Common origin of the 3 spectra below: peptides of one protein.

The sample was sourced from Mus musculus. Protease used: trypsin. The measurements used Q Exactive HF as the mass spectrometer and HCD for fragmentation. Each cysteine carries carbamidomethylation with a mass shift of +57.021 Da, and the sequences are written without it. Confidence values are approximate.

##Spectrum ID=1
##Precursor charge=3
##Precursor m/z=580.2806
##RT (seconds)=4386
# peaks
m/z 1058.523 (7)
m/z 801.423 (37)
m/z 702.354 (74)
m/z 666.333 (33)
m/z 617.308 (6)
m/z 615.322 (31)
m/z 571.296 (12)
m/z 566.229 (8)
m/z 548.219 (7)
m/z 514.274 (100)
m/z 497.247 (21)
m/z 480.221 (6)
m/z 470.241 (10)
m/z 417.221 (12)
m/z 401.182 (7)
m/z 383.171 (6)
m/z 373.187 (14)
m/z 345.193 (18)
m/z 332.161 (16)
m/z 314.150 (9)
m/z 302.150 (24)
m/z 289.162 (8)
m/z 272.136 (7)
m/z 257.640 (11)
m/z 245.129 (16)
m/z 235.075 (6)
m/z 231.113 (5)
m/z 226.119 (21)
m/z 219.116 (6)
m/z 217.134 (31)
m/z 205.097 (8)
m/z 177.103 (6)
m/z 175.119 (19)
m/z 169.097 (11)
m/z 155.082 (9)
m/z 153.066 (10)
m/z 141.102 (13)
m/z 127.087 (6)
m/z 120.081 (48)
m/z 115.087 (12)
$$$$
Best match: FGPAPFSSM(+15.99)VSTPQNR
Match confidence: very high, 99%
Other contenders: none close
Assigned peaks: 120.081 -> Imm-F | 127.087 -> int. GP-CO | 141.102 -> int. PA-CO | 155.082 -> int. GP | 169.097 -> int. PA | 175.119 -> y1 | 177.103 -> a2 | 205.097 -> b2 | 217.134 -> int. PF-CO | 226.119 -> int. PQ | 235.075 -> int. SM(+15.99) | 245.129 -> int. PF | 257.640 -> y4^2 | 272.136 -> y2-NH3 | 289.162 -> y2 | 302.150 -> b3 | 314.150 -> int. PFS-H2O | 332.161 -> int. PFS | 345.193 -> a4 | 373.187 -> b4 | 417.221 -> y3 | 470.241 -> b5 | 497.247 -> y4-NH3 | 514.274 -> y4 | 566.229 -> int. PFSSM(+15.99) | 615.322 -> y5 | 617.308 -> b6 | 702.354 -> y6 | 801.423 -> y7 | 1058.523 -> y10-CH4SO

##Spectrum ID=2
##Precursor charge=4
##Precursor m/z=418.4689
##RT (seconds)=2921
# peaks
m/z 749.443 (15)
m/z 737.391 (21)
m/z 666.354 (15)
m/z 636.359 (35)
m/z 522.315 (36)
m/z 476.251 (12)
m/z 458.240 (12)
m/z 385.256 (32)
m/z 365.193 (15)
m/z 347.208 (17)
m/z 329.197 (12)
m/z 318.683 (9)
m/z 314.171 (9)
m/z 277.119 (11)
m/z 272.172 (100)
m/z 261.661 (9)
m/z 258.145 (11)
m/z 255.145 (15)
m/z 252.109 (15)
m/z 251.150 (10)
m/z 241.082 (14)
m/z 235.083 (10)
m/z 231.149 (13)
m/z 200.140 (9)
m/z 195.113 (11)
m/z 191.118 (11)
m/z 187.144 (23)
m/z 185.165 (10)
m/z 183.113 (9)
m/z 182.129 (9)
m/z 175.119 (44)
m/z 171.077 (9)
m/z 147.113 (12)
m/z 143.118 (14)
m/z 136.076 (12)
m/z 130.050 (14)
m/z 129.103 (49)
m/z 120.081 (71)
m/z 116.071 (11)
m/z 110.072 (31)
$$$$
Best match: KAFEEESTLNHIPR
Match confidence: very high, 99%
Other contenders: none close
Assigned peaks: 110.072 -> Imm-H | 120.081 -> Imm-F | 175.119 -> y1 | 182.129 -> b2-H2O | 183.113 -> b2-NH3 | 200.140 -> b2 | 251.150 -> int. HI | 252.109 -> int. NH | 255.145 -> y2-NH3 | 261.661 -> y4^2 | 272.172 -> y2 | 277.119 -> int. FE | 318.683 -> y5^2 | 329.197 -> b3-H2O | 347.208 -> b3 | 365.193 -> int. LNH | 385.256 -> y3 | 458.240 -> b4-H2O | 476.251 -> b4 | 522.315 -> y4 | 636.359 -> y5 | 749.443 -> y6

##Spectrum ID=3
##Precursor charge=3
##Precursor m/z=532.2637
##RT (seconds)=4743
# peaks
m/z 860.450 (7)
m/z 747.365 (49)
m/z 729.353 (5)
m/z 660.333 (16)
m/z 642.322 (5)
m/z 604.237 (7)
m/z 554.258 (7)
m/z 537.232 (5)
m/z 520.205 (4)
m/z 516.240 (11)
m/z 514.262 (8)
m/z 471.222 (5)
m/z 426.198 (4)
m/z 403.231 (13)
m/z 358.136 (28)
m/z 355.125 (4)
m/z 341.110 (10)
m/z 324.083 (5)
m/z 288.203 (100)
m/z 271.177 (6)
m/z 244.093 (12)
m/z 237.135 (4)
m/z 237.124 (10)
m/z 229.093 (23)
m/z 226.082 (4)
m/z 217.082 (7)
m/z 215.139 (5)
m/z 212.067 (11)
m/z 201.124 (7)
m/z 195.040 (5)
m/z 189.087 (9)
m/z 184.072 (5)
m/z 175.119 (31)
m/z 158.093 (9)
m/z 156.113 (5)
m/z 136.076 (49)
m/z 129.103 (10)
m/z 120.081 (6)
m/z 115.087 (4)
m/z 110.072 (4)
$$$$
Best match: NNEITYLSEQDLR
Match confidence: very high, 99%
Other contenders: none close
Assigned peaks: 136.076 -> Imm-Y | 158.093 -> y1-NH3 | 175.119 -> y1 | 189.087 -> int. SE-CO | 201.124 -> int. LS | 212.067 -> b2-NH3 | 215.139 -> int. IT | 217.082 -> int. SE | 226.082 -> int. NE-H2O | 229.093 -> b2 | 244.093 -> int. NE | 271.177 -> y2-NH3 | 288.203 -> y2 | 341.110 -> b3-NH3 | 358.136 -> b3 | 403.231 -> y3 | 471.222 -> b4 | 514.262 -> y4-NH3 | 554.258 -> b5-H2O | 642.322 -> y5-H2O | 660.333 -> y5 | 729.353 -> y6-H2O | 747.365 -> y6 | 860.450 -> y7

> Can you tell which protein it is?
Chitinase-like protein 4 (Chil4, Q91Z98).

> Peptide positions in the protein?
NNEITYLSEQDLR (63-75), FGPAPFSSMVSTPQNR (101-116), KAFEEESTLNHIPR (164-177).

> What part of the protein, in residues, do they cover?
A total of 43 of 402 residues (11%).